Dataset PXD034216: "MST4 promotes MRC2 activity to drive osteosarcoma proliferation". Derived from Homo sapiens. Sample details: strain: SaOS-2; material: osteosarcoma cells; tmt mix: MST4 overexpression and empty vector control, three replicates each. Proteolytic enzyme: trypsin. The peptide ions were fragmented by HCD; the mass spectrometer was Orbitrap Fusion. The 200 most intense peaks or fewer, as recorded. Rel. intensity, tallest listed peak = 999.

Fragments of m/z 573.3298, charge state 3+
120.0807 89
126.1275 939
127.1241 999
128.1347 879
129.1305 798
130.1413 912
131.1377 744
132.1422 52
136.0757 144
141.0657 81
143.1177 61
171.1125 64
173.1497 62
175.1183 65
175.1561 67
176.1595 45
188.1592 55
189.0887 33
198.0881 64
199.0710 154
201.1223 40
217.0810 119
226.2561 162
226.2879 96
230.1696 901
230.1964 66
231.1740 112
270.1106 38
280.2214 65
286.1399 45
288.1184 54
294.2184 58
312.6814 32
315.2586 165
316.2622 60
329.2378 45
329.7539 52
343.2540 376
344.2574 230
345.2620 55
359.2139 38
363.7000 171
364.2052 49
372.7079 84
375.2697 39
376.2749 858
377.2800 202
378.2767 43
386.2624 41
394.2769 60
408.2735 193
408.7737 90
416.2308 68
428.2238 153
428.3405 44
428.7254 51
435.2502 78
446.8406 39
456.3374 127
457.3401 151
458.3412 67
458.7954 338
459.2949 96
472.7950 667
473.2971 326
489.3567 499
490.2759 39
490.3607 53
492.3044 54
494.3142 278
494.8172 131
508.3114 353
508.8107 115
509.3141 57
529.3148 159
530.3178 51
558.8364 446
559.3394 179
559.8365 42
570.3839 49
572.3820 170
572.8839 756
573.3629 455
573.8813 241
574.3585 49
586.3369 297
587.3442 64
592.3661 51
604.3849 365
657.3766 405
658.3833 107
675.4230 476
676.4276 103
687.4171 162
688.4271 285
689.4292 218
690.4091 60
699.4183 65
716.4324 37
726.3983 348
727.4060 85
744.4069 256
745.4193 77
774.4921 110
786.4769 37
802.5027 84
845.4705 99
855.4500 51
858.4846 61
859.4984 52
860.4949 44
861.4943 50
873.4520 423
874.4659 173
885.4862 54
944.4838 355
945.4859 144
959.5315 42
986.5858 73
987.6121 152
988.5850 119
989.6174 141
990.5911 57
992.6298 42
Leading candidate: [+229.1629]-EGLGASEAVADIK[+229.1629], very strong, 99%
PTMs: a TMT 6/10/11-plex tag on the N-terminus and a TMT 6/10/11-plex tag on K13
Calculated mass: 1716.9664 Da
Precursor error: +0.7 ppm
Matched intensity: 52%
Cleavages seen: 12 of 12
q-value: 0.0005
Protein match: Nitric oxide-associated protein 1 (NOA1, Q8NC60)
Position in protein: 612-624
Taxon: Homo sapiens
Order taken from the database: none
Matched peaks: reporter ion (127.1241); reporter ion (126.1275); reporter ion (130.1413); tag ion (230.1696); reporter ion (128.1347); y1 (376.2749); reporter ion (129.1305); reporter ion (131.1377); y2 (489.3567); y4 (675.4230); b7 (873.4520); b5 (657.3766); y3 (604.3849); b8 (944.4838); b6-H2O (726.3983); b4 (586.3369); b6 (744.4069); y1 M+1 (377.2800); b3 (529.3148); b8 M+1 (945.4859); tag ion M+1 (231.1740); y5 (774.4921); b5 M+1 (658.3833); y4 M+1 (676.4276); b6-H2O M+1 (727.4060); b2 (416.2308); b4 M+1 (587.3442); ASE internal (288.1184); y2 M+1 (490.3607); reporter ion M+1 (132.1422); b3 M+1 (530.3178); b7-H2O (855.4500); VAD internal (286.1399); b1 (359.2139)